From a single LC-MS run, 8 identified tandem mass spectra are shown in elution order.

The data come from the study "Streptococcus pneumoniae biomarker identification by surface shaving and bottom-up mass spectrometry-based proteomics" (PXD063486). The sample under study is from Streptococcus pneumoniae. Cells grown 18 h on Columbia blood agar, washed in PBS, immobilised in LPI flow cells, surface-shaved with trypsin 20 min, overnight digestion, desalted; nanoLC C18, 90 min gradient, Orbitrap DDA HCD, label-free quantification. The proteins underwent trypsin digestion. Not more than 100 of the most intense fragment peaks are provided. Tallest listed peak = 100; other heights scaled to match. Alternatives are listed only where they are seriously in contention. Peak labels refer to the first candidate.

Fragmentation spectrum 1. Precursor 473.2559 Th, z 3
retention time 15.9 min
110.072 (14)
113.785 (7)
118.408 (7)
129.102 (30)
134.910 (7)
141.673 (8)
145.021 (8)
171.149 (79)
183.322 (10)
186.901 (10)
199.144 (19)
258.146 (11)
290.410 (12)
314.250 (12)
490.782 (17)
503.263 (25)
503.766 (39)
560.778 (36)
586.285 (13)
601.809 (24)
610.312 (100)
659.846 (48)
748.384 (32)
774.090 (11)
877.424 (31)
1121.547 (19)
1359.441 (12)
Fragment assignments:
  748.384 y6+
  877.424 y7+ +E
  503.263 y8++ +K
  560.778 y9++ +D
  610.312 y10++ +V
  659.846 y11++ +V
  199.144 b2+ +VV
  129.102 y1-H2O+
  258.146 y2-H2O+
  171.149 a2+
Top hit: VVVDKETENKEK (very high)

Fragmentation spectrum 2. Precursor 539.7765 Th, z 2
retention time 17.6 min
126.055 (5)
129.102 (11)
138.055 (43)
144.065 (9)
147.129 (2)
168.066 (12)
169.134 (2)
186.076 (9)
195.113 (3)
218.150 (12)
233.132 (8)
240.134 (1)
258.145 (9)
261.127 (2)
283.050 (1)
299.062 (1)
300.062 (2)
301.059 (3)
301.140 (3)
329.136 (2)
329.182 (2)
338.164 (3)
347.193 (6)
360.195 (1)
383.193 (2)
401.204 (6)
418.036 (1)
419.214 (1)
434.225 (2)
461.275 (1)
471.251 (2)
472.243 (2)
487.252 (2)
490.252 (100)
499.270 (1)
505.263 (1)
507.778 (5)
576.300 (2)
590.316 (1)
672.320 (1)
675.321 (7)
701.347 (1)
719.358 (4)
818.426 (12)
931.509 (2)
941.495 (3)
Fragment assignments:
  461.275 y4+
  590.316 y5+ +E
  719.358 y6+ +E
  818.426 y7+ +V
  931.509 y8+ +I
  261.127 b2+ +M(ox)I
  360.195 b3+ +V
  129.102 y1-H2O+
  701.347 y6-H2O+
  401.204 y7-NH3++
  233.132 a2+
  507.778 p-CH4SO++
Top hit: M(ox)IVEEKADK (high)

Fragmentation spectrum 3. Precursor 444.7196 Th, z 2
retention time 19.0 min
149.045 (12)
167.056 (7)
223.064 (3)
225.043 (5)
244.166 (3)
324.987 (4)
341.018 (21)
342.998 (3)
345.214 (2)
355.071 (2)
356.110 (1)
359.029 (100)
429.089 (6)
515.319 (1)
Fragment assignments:
  244.166 y2+ +PK
  345.214 y3+ +T
  515.319 y5+ +AV
  356.110 b3-H2O+
Top hit: EDEAVTPK (high)

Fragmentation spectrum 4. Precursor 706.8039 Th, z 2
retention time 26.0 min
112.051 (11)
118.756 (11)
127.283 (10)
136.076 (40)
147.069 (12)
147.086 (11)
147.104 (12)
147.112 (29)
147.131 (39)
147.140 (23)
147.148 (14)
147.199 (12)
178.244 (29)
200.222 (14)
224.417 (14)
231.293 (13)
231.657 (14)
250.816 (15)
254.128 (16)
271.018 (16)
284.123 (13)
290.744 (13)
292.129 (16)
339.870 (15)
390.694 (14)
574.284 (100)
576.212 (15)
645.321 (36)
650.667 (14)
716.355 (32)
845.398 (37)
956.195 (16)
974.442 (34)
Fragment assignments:
  147.112 y1+ +K
  574.284 y6+
  645.321 y7+ +A
  716.355 y8+ +A
  845.398 y9+ +E
  974.442 y10+ +E
  292.129 b3+ +GAY
  284.123 int PAD
  136.076 imm(Y)
Top hit: GAYM(ox)EEAAPADSGK (very high)

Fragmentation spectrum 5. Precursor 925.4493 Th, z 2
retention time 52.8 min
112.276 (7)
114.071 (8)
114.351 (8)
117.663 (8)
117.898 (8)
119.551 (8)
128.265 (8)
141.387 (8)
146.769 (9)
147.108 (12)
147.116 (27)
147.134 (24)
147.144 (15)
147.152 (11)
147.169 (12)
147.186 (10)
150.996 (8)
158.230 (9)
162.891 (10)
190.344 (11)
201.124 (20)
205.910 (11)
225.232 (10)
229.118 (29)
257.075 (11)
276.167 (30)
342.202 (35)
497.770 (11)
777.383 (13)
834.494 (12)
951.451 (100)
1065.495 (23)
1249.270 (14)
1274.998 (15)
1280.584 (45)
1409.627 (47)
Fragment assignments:
  276.167 y2+ +TR
  951.451 y8+
  1065.495 y9+ +N
  1280.584 y11+ +SQ
  1409.627 y12+ +E
  229.118 b2+ +DI
  342.202 b3+ +I
  201.124 a2+
Top hit: DIIVESQNPSTFQDTR (high)

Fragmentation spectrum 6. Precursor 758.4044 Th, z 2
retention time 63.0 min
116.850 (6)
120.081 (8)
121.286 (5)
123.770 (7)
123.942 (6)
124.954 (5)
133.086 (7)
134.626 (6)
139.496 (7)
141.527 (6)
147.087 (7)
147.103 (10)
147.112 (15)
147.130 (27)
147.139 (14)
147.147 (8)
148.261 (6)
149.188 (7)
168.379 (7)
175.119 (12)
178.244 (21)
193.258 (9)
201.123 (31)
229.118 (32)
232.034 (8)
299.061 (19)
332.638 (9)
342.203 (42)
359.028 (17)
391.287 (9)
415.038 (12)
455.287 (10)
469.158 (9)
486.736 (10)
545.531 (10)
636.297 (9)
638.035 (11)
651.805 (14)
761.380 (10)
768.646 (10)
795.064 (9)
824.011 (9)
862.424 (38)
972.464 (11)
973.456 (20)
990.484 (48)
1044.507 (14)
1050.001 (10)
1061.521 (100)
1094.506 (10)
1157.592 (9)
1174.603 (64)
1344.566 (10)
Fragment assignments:
  175.119 y1+ +R
  761.380 y6+
  862.424 y7+ +T
  990.484 y8+ +Q
  1061.521 y9+ +A
  1174.603 y10+ +L
  229.118 b2+ +DI
  342.203 b3+ +I
  455.287 b4+ +L
  972.464 y8-H2O+
  973.456 y8-NH3+
  486.736 y8-H2O++
  201.123 a2+
Top hit: DIILAQTEENLTR (very high)

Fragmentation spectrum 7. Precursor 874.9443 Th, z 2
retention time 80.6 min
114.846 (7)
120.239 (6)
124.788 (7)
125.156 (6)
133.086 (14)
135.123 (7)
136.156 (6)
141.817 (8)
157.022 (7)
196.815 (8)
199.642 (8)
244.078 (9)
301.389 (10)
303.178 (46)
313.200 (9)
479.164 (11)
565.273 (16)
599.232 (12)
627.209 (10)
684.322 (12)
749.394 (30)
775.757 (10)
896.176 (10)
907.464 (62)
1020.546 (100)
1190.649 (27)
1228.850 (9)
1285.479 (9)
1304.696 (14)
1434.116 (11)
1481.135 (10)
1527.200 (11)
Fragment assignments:
  303.178 y2+ +QR
  565.273 y4+ +FD
  749.394 y6+ +LA
  907.464 y8+ +SA
  1020.546 y9+ +I
  1190.649 y11+ +GI
  1304.696 y12+ +N
  599.232 b6-NH3+
Top hit: LSDENGIISALAFDQR (high)

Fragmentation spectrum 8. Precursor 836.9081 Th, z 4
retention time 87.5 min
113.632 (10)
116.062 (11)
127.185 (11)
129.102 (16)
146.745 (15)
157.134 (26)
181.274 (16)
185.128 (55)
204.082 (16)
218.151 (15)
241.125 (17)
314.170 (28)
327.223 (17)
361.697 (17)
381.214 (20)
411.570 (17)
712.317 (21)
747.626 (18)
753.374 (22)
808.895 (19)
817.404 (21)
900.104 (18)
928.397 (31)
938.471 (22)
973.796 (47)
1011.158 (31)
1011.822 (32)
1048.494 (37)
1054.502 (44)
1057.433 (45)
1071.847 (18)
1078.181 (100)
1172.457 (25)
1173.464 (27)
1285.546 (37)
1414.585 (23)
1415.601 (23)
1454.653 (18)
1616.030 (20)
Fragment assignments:
  218.151 y2+ +AK
  381.214 y3+ +Y
  712.317 y6+ +SED
  928.397 y8+ +SE
  1057.433 y9+ +E
  1172.457 y10+ +D
  1285.546 y11+ +I
  1414.585 y12+ +E
  1011.158 y25+++
  185.128 b2+ +IA
  314.170 b3+ +E
  129.102 y1-H2O+
  157.134 a2+
  1173.464 y10+ iso1
Top hit: IAELENQVHRLEQELKEIDESESEDYAK (high)